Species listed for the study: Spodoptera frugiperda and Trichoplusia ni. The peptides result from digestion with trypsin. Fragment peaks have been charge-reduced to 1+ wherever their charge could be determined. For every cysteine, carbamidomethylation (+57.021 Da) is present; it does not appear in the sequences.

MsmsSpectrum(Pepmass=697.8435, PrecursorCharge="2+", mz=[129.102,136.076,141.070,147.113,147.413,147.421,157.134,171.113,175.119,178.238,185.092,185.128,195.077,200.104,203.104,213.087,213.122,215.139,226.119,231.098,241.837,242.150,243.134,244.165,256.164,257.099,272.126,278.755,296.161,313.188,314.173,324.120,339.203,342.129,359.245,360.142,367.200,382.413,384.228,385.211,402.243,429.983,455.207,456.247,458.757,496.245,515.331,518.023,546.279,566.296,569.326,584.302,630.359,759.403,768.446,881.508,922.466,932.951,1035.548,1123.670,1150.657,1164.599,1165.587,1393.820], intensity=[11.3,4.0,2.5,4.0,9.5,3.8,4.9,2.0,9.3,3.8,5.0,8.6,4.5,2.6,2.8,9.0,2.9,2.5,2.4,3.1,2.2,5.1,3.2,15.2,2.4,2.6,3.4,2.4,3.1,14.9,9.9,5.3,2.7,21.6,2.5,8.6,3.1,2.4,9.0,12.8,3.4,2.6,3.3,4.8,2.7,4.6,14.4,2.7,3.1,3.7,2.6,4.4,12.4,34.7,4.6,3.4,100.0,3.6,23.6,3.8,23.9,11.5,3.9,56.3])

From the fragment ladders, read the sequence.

Precursor m/z 697.8435, charge 2+, neutral mass 1393.672 Da.

From a start of water plus a proton (19.018), the y ions read from the C-terminal end:
y1 175.119: +156.101 = R
y3 402.243: +227.124 = possibly A + R, or L/I + N, or Q + V (order not shown)
y4 515.331: +113.088 = L/I
y5 630.359: +115.028 = D
y6 759.403: +129.044 = E
y7 922.466: +163.063 = Y
y8 1035.548: +113.082 = L/I
y9 1164.599: +129.051 = E
Whole peptide (MH+) minus the last y ion: 230.08 = possibly E + T (order not shown)

b ladder (N-terminus first), start = proton (1.007):
b2 231.098: +230.091 = possibly E + T, or M + V (order not shown)
b3 360.142: +129.044 = E

The steps fix (230.091 Da)ELYEDL(227.124 Da)R, where a mass stands for residues that they leave open. L = Leu or Ile.

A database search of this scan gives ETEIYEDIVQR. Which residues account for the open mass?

230.091 = ET (calculated 230.090)
227.124 = VQ (calculated 227.127)
The peptide's calculated mass is 1393.673 Da.

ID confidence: 0.99
Assignments: 136.076 [imm. Y], 175.119 [y1], 203.104 [a2], 213.087 [b2-H2O], 215.139 [internal EI-CO], 231.098 [b2], 243.134 [internal EI], 342.129 [b3-H2O], 360.142 [b3], 402.243 [y3], 456.247 [internal DIVQ], 515.331 [y4], 630.359 [y5], 759.403 [y6], 922.466 [y7], 1035.548 [y8], 1164.599 [y9]